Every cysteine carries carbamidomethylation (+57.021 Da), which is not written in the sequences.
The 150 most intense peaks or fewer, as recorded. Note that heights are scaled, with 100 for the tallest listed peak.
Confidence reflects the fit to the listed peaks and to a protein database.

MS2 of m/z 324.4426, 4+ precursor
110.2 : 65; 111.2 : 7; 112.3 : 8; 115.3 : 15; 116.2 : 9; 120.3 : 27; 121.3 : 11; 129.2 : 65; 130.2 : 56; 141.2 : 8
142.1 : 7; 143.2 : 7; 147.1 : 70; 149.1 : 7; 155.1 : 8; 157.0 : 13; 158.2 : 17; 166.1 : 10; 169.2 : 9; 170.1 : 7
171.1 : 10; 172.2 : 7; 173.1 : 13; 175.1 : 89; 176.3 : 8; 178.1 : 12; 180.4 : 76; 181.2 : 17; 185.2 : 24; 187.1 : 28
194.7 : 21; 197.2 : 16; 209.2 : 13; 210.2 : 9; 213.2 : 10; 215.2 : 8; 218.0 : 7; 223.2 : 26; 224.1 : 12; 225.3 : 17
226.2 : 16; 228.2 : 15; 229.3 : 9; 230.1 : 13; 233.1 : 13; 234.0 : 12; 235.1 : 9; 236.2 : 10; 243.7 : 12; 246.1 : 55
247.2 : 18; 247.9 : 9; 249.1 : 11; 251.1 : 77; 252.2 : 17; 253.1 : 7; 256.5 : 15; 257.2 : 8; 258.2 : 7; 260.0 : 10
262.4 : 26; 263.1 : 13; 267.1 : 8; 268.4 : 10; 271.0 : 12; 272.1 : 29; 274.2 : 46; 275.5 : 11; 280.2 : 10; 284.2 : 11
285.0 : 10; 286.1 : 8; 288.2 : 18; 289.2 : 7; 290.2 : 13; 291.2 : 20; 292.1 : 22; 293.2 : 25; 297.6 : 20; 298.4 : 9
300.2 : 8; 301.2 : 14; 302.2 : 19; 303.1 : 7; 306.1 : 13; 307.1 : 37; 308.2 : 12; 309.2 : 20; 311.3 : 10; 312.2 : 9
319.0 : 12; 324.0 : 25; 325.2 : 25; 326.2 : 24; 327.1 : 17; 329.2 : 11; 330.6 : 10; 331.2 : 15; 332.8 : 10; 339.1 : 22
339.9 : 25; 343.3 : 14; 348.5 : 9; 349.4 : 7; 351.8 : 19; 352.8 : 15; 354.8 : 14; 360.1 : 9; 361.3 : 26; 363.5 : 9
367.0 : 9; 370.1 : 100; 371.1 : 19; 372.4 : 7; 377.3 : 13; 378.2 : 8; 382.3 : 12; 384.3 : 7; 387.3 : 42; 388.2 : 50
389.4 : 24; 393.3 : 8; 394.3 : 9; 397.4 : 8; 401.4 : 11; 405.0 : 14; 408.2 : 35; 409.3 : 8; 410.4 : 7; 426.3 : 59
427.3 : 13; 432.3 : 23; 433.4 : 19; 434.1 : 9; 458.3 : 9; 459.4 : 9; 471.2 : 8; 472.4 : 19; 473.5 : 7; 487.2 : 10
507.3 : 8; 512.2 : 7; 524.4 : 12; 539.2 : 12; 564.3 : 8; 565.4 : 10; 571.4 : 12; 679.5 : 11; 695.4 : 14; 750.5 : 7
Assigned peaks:
* 175.1 = y1
* 274.2 = y2
* 387.3 = y3
* 524.4 = y4
* 695.4 = y6
* 251.1 = b2
* 388.2 = b3
* 487.2 = b4
* 329.2 = b6^2
* 257.2 = y2-NH3
* 507.3 = y4-NH3
* 223.2 = a2
Interpretation: HLHVLGNHLVR, 0.99
Elemental formula: C58H95N21O13; Error: -0.4 ppm; Share of listed intensity explained: 15%; Bond coverage: 9 of 10; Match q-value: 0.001; Residues whose order the peaks leave open: H1-L2

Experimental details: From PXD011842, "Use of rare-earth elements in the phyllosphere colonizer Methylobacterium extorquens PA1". Species of origin: Methylorubrum extorquens PA1. Conditions of this sample: strain: PA1; material: bacterial cells. Proteolytic enzyme: trypsin. Acquisition details: instrument Orbitrap Fusion, fragmentation HCD. Fragment m/z values are accurate only to about 0.5.